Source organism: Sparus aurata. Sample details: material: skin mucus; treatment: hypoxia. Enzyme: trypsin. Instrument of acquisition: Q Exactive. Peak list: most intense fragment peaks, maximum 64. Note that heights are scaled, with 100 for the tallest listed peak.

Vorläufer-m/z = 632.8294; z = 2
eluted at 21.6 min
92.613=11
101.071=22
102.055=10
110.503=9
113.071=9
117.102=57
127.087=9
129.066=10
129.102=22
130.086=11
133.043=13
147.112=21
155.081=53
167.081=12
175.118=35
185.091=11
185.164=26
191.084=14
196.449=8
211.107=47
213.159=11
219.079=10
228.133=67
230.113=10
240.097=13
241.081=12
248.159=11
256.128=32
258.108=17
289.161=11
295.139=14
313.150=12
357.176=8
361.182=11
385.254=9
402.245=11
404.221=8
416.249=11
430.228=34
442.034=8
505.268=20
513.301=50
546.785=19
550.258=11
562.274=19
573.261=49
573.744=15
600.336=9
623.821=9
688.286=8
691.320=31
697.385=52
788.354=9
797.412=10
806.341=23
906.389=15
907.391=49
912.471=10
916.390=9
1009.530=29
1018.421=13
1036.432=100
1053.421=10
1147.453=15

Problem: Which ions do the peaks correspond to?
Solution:
y1: 147.11
y2: 248.16
y4: 416.25
y5: 513.30
y6: 600.34
y7: 697.39
y9: 912.47
y10: 1009.53
y10(2+): 505.27
b2: 155.08
b3: 256.13
y1-H2O: 129.10
y1-NH3: 130.09
y8-H2O(2+): 404.22
y11-H2O(2+): 546.79
b6-H2O: 550.26
a2: 127.09
a3: 228.13
parent-H2O(2+): 623.82
internal-PSQ-H2O: 295.14
internal-PSQ: 313.15
immonium Q: 101.07

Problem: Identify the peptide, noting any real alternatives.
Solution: {"PGTPSQPSPPATK": "99%"}